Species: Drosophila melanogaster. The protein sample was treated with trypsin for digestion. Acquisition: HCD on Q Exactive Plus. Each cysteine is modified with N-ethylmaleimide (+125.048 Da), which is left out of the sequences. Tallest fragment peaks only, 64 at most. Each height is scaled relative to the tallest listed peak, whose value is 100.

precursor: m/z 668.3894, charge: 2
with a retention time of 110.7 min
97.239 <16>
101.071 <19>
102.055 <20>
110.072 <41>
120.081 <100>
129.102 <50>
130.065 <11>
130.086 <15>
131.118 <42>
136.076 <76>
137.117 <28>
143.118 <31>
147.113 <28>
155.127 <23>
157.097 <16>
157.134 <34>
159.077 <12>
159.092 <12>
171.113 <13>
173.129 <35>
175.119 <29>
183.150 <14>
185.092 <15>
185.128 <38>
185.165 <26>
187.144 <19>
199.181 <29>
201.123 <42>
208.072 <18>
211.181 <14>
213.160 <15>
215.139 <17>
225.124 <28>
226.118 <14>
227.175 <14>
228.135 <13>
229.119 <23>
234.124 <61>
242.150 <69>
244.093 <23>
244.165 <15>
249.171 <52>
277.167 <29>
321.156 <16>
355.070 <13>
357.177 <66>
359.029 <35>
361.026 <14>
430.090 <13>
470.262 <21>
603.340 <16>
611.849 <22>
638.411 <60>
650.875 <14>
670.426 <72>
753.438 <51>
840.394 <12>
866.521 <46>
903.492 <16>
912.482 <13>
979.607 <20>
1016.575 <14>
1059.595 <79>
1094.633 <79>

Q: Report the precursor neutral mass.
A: Using (m/z − 1.00728) × 2, the mass is 1334.764 Da.

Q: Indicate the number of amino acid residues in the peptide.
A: 11 amino acid residues.

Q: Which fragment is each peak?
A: 155.127 = y1+; 638.411 = y5+; 753.438 = y6+; 866.521 = y7+; 979.607 = y8+; 1094.633 = y9+; 611.849 = y10++; 242.150 = b2+; 357.177 = b3+; 470.262 = b4+; 137.117 = y1-H2O+; 603.340 = y10-NH3++; 225.124 = b2-NH3+; 101.071 = immonium Q; 120.081 = immonium F

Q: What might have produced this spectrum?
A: LQDLLDGFIR[+10.0083]K[+8.0142] (prob. 0.90)

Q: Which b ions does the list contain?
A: b2, b3 and b4.

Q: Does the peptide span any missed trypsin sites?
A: The peptide contains none.

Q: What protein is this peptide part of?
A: Eukaryotic translation initiation factor 5 (eIF5, Q9VXK6), residues 86 to 96.

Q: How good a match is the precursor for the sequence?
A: Since the calculated m/z is 668.3911, the error works out to -2.6 ppm.